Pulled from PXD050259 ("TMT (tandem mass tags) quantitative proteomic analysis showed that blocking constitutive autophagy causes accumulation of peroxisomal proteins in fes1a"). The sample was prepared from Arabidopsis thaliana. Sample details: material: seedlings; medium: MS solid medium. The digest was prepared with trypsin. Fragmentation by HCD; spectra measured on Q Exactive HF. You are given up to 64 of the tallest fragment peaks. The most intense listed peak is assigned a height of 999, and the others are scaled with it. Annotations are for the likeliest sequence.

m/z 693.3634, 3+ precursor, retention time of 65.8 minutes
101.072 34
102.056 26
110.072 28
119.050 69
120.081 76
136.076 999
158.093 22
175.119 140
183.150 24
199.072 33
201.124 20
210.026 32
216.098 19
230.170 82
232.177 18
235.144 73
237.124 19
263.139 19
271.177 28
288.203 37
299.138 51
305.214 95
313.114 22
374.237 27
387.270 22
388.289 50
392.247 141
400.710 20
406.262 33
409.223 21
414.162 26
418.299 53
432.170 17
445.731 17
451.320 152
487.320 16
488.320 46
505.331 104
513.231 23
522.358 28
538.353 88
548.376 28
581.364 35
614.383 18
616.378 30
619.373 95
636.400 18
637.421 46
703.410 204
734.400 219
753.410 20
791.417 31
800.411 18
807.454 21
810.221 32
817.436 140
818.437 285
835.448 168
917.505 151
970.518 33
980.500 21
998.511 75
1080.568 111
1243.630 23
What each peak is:
Q immonium 101.072
Y immonium 136.076
y1-NH3 158.093
y1 175.119
TV internal 201.124
SQ internal 216.098
YV-CO internal 235.144
YV internal 263.139
y2-NH3 271.177
y2 288.203
whole tag 305.214
y3 387.270
b1 392.247
DSQT internal 432.170
b2-H2O 487.320
y4 488.320
b2 505.331
y5 616.378
b3 619.373
y6 703.410
b4 734.400
a5 807.454
b5-H2O 817.436
y7 818.437
b5 835.448
y8 917.505
a6 970.518
b6-H2O 980.500
b6 998.511
y9 1080.568
y10 1243.630
Suggested sequence: (+304.21)-SLNDTYYVDSQTVLR (confidence 99%)
PTMs: a TMTpro tag on the N-terminus
Calculated monoisotopic mass: 2077.0652 Da
Mass error: +1.5 ppm
Matched intensity: 73%
Backbone bonds with an ion: 14 of 14
Residues the ladder does not order: none